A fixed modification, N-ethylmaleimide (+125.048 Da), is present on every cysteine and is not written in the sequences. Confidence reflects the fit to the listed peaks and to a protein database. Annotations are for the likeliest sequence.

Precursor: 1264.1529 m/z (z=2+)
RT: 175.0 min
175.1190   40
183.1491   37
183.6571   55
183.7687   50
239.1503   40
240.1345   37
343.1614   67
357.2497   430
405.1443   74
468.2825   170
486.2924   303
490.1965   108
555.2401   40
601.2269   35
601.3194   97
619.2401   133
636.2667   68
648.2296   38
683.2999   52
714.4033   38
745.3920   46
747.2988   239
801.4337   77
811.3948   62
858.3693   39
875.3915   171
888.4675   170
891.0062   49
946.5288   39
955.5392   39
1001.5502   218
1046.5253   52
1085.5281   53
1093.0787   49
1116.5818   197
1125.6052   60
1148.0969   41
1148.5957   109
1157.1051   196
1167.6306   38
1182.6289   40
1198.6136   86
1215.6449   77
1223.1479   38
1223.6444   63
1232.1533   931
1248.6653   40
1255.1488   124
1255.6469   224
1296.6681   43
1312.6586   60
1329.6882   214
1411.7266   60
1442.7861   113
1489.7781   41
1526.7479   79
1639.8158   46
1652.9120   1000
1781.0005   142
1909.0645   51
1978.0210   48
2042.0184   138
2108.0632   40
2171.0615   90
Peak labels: y3+ at 357.2497, y4+ at 486.2924, y5+ at 601.3194, y6+ at 714.4033, y7+ at 801.4337, y8+ at 888.4675, y9+ at 1001.5502, y10+ at 1116.5818, y11+ at 1215.6449, y12+ at 1329.6882, y13+ at 1442.7861, y15+ at 1652.9120, y16+ at 1781.0005, y16++ at 891.0062, y17+ at 1909.0645, y19++ at 1093.0787, y20++ at 1157.1051, b3+ at 343.1614, b4+ at 490.1965, b5+ at 619.2401, b6+ at 747.2988, b7+ at 875.3915, b9+ at 1085.5281, b10+ at 1198.6136, b11+ at 1312.6586, b12+ at 1411.7266, b13+ at 1526.7479, b18+ at 2042.0184, b19+ at 2171.0615, y4-H2O+ at 468.2825, y17-NH3++ at 946.5288, y20-H2O++ at 1148.0969, y20-NH3++ at 1148.5957, b5-CH4SO+ at 555.2401, b5-H2O+ at 601.2269, b6-CH4SO+ at 683.2999, b7-CH4SO+ at 811.3948, b7-NH3+ at 858.3693, b11-CH4SO+ at 1248.6653, b18-CH4SO+ at 1978.0210, precursor-CH4SO++ at 1232.1533, precursor-H2O++ at 1255.1488, precursor-NH3++ at 1255.6469, int QM(ox)E at 405.1443
Match: VDQM(ox)EQKPLLNVDISSLDEPIK
Reliability: 99%
Alternatives: n/a
Formula: C109H183N27O39S | Monoisotopic mass: 2526.2887 Da | From protein: Protein mini spindles (msps, Q9VEZ3) | Location: 1501-1522 | Organism: Drosophila melanogaster | Neutral mass: 2526.291 Da

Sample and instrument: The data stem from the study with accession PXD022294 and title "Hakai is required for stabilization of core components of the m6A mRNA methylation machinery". The sample was sourced from Drosophila melanogaster. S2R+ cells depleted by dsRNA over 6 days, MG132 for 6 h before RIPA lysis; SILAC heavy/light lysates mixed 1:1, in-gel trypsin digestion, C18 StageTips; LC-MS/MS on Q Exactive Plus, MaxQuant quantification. The sample: strain: S2R+; material: cells; genotype: control knockdown (lacZ dsRNA). Enzyme: trypsin. Instrument: Q Exactive Plus; fragmentation: HCD.